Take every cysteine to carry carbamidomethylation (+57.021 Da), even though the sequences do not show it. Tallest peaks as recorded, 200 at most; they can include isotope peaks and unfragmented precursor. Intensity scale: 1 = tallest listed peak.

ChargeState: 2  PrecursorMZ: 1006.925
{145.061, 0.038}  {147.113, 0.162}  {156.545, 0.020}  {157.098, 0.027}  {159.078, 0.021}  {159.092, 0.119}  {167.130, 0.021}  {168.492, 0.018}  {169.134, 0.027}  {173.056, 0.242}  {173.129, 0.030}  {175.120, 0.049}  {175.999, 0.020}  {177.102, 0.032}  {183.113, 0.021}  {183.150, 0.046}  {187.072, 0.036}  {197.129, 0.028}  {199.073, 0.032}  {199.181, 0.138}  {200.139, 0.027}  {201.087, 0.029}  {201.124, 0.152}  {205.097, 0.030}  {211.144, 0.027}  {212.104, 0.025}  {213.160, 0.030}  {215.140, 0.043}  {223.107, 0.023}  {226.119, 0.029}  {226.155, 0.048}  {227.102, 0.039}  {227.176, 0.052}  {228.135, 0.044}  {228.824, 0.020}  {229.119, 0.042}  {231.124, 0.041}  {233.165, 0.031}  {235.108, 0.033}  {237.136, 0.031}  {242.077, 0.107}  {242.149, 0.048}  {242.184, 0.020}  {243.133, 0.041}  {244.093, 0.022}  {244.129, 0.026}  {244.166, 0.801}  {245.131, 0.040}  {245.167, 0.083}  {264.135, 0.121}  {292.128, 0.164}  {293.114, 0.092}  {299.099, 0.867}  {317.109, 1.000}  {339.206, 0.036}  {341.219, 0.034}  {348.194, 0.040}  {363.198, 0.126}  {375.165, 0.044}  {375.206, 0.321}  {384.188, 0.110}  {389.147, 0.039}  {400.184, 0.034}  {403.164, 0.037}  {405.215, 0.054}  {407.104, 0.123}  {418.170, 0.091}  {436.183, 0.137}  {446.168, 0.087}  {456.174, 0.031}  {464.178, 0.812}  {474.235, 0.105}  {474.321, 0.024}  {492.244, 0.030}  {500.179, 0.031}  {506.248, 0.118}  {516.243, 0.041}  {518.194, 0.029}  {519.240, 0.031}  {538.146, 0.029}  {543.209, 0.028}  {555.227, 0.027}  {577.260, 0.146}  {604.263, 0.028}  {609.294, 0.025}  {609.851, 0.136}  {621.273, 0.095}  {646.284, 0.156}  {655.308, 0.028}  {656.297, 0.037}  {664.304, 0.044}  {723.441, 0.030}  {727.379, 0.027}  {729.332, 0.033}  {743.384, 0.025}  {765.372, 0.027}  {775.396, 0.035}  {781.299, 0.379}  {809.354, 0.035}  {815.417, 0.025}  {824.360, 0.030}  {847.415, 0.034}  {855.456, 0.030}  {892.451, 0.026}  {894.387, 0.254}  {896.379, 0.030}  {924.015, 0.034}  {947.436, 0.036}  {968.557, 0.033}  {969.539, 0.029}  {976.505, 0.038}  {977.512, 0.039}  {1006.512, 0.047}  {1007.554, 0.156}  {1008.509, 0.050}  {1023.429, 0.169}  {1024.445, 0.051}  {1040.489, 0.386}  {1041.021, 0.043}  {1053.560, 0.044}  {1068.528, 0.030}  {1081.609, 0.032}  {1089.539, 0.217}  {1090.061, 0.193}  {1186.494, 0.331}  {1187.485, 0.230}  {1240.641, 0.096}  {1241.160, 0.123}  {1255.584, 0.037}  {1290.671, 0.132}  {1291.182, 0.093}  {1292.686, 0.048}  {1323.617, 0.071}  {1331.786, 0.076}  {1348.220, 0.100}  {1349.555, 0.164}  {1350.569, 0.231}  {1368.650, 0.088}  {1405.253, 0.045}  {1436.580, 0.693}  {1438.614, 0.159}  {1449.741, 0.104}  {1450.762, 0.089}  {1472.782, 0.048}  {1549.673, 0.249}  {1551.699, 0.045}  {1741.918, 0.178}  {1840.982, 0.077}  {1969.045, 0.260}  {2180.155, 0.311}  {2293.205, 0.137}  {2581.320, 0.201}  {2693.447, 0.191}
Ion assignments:
y1 +K 147.113
y2 +P 244.166
y3 +M 375.206
y4 +M 506.248
y5 +D 621.273
y6 +C 781.299
y7 +I 894.387
y8 +E 1023.429
y9 +Y 1186.494
y10 +Y 1349.555
y11 +S 1436.580
y12 +L 1549.673
b1 +(+43.01)-E 173.056
b3 +SG 317.109
b4 +F 464.178
b5 +L 577.260
y2-H2O 226.155
b2-H2O 242.077
b3-H2O 299.099
b4-H2O 446.168
b6-H2O 646.284
b7-H2O 809.354
a1 145.061
a4 436.183
LS-CO internal 173.129
GF-CO internal 177.102
LS-H2O internal 183.113
LS internal 201.124
GF internal 205.097
EI-CO internal 215.140
EI internal 243.133
SGF internal 292.128
YE internal 293.114
FLS internal 348.194
ICD internal 389.147
EIC internal 403.164
SGFL internal 405.215
CDM internal 407.104
YYE internal 456.174
EICD internal 518.194
CDMM internal 538.146
SYYE internal 543.209
y2 13C 245.167
y10 13C 1350.569
Sequence: (+43.01)-ESGFLSYYEICDMMPK
Certainty: fairly high, 90%
Also possible: nothing close
PTMs: carbamylation on the N-terminus
Backbone bonds with an ion: 14 of 15
Protein: GH18 domain-containing protein (NEMVEDRAFT_v1g177213, A7RFM3)
Location: 293-308
Measured neutral mass: 2011.835 Da
Residues whose order the peaks leave open: S2-G3

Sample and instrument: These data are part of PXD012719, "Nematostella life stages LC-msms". This one is from Nematostella vectensis. Protease for the digest: trypsin. The mass spectrometer was Q Exactive. The peak lists were processed by MaxQuant, which moves fragments of known charge to their 1+ m/z.